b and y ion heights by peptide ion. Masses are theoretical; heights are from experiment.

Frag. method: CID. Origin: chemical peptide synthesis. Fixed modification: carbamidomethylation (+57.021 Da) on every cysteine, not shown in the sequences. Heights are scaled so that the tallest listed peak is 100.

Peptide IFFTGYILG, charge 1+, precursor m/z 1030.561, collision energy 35
509.276	1	b4
566.297	2	b5
623.340	4	y6
729.361	35	b6
770.408	5	y7
842.445	95	b7
955.529	100	b8

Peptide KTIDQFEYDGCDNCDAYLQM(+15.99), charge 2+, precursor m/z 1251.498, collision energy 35
407.196	17	y3
458.261	9	b4
570.259	19	y4
586.320	9	b5
641.296	10	y5
733.388	14	b6
736.804	3	b12^2
756.323	4	y6
862.430	43	b7
916.354	10	y7
931.354	1	b15^2
966.872	10	b16^2
1025.494	62	b8
1030.397	25	y8
1048.404	14	b17^2
1104.946	25	b18^2
1140.521	83	b9
1145.424	10	y9
1168.975	100	b19^2
1197.542	20	b10
1305.454	4	y10
1357.573	22	b11
1362.476	54	y11
1472.600	30	b12
1477.503	30	y12
1586.643	14	b13
1640.566	26	y13
1746.673	10	b14
1769.609	12	y14
1861.700	14	b15
1916.677	9	y15
1932.737	32	b16

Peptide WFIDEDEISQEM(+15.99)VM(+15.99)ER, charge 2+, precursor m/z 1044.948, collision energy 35
304.162	5	y2
334.155	18	b2
447.239	9	b3
451.197	45	y3
550.265	36	y4
562.266	23	b4
691.309	23	b5
697.301	64	y5
806.336	27	b6
826.343	100	y6
878.374	45	y14^2
935.378	68	b7
951.908	9	y15^2
954.402	95	y7
1048.462	9	b8
1135.494	18	b9
1154.518	95	y9
1263.553	36	b10
1283.561	59	y10
1392.595	32	b11
1398.588	73	y11
1527.630	45	y12
1539.631	27	b12
1638.699	45	b13
1642.657	77	y13
1755.741	23	y14
1785.735	14	b14
1914.777	14	b15

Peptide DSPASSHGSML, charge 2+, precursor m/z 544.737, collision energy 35
203.066	2	b2
263.142	5	y2
300.119	1	b3
316.147	3	y6^2
341.643	3	b7^2
371.156	3	b4
395.182	2	y8^2
413.670	12	b9^2
443.708	100	y9^2
458.188	4	b5
479.190	25	b10^2
487.224	17	y10^2
631.287	4	y6
682.279	2	b7
718.319	8	y7
789.356	4	y8
826.333	9	b9
886.409	7	y9
957.373	11	b10

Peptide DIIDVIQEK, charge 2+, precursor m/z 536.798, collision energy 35
229.118	41	b2
276.155	4	y2
342.202	16	b3
404.214	17	y3
422.742	32	y7^2
457.229	10	b4
479.284	3	y8^2
517.298	31	y4
556.298	19	b5
616.366	10	y5
669.382	15	b6
731.393	61	y6
797.440	4	b7
844.477	100	y7
926.483	3	b8

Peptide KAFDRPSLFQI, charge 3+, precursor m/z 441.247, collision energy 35
132.102	2	y1
458.256	4	b8^2
531.790	25	b9^2
595.819	100	b10^2

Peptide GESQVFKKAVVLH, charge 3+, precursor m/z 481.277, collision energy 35
156.077	14	y1
187.071	10	b2
269.161	5	y2
274.103	3	b3
333.719	12	y6^2
368.229	9	y3
388.701	2	b7^2
397.766	9	y7^2
402.162	8	b4
452.748	2	b8^2
467.298	15	y4
471.300	13	y8^2
488.267	5	b9^2
501.230	5	b5
520.834	14	y9^2
537.801	5	b10^2
538.335	24	y5
584.864	14	y10^2
587.335	4	b11^2
628.380	100	y11^2
643.877	14	b12^2
648.299	13	b6
666.430	7	y6
692.901	2	y12^2
776.394	2	b7
794.525	2	y7
904.489	2	b8
941.593	1	y8

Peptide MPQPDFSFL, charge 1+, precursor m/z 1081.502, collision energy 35
357.159	4	b3
366.202	1	y3
513.271	5	y4
569.239	10	b5
716.307	20	b6
725.350	100	y6
803.339	33	b7
853.409	21	y7
950.408	46	b8

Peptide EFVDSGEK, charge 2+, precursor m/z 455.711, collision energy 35
147.113	4	y1
276.155	4	y2
277.118	6	b2
333.177	23	y3
376.187	1	b3
420.209	37	y4
535.236	100	y5
634.304	23	y6
635.267	4	b6

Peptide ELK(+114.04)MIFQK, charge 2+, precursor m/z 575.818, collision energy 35
243.134	7	b2
275.171	17	y2
308.660	1	b4^2
333.686	2	y5^2
422.240	100	y3
438.736	4	b6^2
454.755	94	y6^2
485.272	40	b3
502.765	13	b7^2
511.297	21	y7^2
535.324	59	y4
616.312	11	b4
666.364	96	y5
729.396	20	b5
876.465	11	b6
908.502	23	y6
1004.523	22	b7
1021.586	2	y7